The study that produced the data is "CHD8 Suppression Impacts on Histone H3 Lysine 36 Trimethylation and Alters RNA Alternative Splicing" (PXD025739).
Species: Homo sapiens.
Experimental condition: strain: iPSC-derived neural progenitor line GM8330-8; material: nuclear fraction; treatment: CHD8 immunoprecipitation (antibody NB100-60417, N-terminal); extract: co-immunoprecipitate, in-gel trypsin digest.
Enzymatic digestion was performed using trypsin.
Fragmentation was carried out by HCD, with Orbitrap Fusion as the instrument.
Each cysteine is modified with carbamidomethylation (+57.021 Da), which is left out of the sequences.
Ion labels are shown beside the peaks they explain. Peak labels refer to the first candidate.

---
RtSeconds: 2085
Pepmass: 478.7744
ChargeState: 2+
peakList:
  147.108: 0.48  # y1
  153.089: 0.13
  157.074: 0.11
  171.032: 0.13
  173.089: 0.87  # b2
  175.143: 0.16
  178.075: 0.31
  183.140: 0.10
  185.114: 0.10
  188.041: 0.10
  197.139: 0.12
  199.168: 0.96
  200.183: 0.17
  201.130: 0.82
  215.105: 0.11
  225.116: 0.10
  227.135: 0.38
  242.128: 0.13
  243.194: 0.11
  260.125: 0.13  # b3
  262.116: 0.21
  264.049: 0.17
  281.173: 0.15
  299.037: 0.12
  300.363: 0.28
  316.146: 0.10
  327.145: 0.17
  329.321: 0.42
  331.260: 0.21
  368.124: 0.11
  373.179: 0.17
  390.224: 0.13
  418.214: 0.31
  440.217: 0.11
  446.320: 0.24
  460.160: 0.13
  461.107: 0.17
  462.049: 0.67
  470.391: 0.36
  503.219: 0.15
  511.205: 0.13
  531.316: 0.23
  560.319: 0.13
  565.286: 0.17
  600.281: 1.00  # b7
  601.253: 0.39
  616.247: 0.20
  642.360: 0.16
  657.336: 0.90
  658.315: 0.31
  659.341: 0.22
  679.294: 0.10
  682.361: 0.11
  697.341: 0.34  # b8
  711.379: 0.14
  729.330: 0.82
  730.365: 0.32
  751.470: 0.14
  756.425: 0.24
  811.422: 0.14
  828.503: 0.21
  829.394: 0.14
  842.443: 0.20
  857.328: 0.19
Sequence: TASATPAPLK [leaning]